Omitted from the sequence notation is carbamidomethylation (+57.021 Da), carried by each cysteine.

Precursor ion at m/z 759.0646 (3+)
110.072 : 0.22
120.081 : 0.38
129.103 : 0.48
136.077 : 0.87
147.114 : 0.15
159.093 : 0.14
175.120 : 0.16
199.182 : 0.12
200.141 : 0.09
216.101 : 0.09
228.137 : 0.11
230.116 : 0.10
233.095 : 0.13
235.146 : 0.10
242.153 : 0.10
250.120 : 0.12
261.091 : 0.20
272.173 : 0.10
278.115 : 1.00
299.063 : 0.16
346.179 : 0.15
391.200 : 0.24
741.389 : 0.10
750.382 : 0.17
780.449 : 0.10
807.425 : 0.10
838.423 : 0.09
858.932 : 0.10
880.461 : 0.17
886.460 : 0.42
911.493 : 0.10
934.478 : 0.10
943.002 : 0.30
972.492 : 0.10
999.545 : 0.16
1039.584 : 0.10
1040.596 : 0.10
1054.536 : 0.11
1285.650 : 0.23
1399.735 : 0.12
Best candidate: YNILGTNTIMDKMMVAGFKK
Certainty: 99%
Modifications: none
Chemical formula: C101H167N25O28S3
Monoisotopic mass: 2274.1575 Da
Precursor mass error: +6.4 ppm
Explained intensity: 74%
Measured neutral mass: 2274.172 Da
Stretches of unproven order: Y1-N2, G5-T6, T8-I9, M10-D11, M14-K19
Marked peaks:
m/z 120.081: immonium F
m/z 129.103: y1-H2O
m/z 136.077: immonium Y
m/z 147.114: y1
m/z 200.141: internal NI-CO
m/z 216.101: internal TN
m/z 228.137: internal NI
m/z 250.120: a2
m/z 261.091: b2-NH3
m/z 278.115: b2
m/z 346.179: internal TIM
m/z 391.200: b3
m/z 741.389: y13-H2O^2
m/z 750.382: y13^2
m/z 780.449: y7
m/z 807.425: y14^2
m/z 886.460: y16^2
m/z 911.493: y8
m/z 934.478: y17-NH3^2
m/z 943.002: y17^2
m/z 999.545: y18^2
m/z 1039.584: y9
m/z 1040.596: y9 M+1
m/z 1285.650: y11

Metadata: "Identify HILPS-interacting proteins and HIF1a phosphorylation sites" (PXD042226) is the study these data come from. Biological source: Homo sapiens. Sample details: material: RNA pull-down eluate; treatment: bait: biotinylated sense HILPS RNA. The proteins underwent trypsin digestion. Instrument used: Q Exactive. Fragmentation used: HCD.